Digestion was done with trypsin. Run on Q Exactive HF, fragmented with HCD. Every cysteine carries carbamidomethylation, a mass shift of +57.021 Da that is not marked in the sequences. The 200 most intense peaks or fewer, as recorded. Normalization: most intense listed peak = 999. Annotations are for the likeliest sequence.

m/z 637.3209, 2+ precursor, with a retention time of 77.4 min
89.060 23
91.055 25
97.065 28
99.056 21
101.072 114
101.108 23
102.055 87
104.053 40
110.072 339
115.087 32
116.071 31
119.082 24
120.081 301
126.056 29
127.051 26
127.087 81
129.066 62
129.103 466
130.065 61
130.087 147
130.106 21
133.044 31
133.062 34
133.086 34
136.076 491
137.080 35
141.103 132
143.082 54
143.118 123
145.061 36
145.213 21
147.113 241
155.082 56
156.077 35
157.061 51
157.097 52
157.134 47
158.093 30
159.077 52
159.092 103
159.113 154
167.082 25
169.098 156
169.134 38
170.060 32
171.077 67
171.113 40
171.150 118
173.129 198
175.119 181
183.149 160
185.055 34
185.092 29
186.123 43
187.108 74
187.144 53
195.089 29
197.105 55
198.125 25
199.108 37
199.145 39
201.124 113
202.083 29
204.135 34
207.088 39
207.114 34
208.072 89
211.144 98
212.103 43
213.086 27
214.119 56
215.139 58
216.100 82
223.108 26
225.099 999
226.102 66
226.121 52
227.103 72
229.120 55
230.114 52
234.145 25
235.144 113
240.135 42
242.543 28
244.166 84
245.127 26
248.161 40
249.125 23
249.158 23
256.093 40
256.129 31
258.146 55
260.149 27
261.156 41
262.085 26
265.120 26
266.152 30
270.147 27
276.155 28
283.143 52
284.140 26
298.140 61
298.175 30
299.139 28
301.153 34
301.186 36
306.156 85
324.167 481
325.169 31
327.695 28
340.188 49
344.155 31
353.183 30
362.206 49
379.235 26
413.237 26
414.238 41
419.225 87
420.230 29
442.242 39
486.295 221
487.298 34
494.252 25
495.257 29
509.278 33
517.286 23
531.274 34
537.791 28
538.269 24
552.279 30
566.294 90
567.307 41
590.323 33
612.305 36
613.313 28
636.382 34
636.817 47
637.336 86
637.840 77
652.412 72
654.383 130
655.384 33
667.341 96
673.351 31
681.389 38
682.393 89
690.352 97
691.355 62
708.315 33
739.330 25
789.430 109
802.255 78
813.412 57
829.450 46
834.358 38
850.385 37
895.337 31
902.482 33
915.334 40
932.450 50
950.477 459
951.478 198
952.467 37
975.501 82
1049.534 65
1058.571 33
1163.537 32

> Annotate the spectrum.
ion	m/z
b2	225.10
b3	324.17
y1-H2O	129.10
y9	950.48
imm. H	110.07
imm. F	120.08
y1	147.11
y9 13C	951.48
y1-NH3	130.09
imm. W	159.09
y7	667.34
y6	566.29
y5	419.23
b3-H2O	306.16
GGT internal	216.10
b2 13C	226.10
y10	1049.53
a2	197.11
y4	362.21
y2	248.16
b2-H2O	207.09
b3 13C	325.17
y5 13C	420.23
imm. K	101.11
y1-H2O 13C	130.11

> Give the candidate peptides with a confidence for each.
* SHVPWTFGGGTK, probability 99%

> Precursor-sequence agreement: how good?
That is an error of +1.7 ppm, since the calculated m/z is 637.3198.

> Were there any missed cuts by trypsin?
Count: 0.

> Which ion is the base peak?
m/z 225.099 represents b2, namely the first 2 residues (SH), charge 1+.